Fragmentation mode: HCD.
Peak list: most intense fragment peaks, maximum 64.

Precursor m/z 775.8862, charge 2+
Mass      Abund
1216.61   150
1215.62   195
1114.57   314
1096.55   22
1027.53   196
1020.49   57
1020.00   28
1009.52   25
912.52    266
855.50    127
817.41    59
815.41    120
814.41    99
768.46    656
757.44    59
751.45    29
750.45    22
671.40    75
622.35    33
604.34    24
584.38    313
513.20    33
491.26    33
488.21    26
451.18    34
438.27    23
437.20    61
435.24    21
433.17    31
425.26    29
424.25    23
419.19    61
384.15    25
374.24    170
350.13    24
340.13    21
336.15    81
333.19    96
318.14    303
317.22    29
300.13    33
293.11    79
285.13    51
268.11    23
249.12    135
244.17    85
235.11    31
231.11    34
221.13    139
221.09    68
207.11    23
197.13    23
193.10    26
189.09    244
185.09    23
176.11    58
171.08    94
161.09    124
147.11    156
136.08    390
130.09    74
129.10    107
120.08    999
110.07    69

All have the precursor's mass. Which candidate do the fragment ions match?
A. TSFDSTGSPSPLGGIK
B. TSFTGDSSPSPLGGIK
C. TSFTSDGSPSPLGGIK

C

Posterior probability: 99%
Fragment annotation: 120.08 = imm(F), 768.46 = y8+, 1114.57 = y12+, 584.38 = y6+, 318.14 = b3-H2O+, 912.52 = y10+, 189.09 = b2+, 1027.53 = y11+, 1215.62 = y13+, 374.24 = y4+, 147.11 = y1+, 221.13 = int FT-CO, 249.12 = int FT, 855.50 = y9+, 161.09 = a2+, 129.10 = y1-H2O+, 171.08 = b2-H2O+, 336.15 = b3+, 671.40 = y7+, 130.09 = y1-NH3+, 419.19 = b4-H2O+, 437.20 = b4+, 231.11 = int FT-H2O, 235.11 = int SF, 317.22 = y3+, 1009.52 = y11-H2O+, 438.27 = int PLGGI, 185.09 = int SP, 207.11 = int SF-CO, 1096.55 = y12-H2O+, 750.45 = y8-H2O+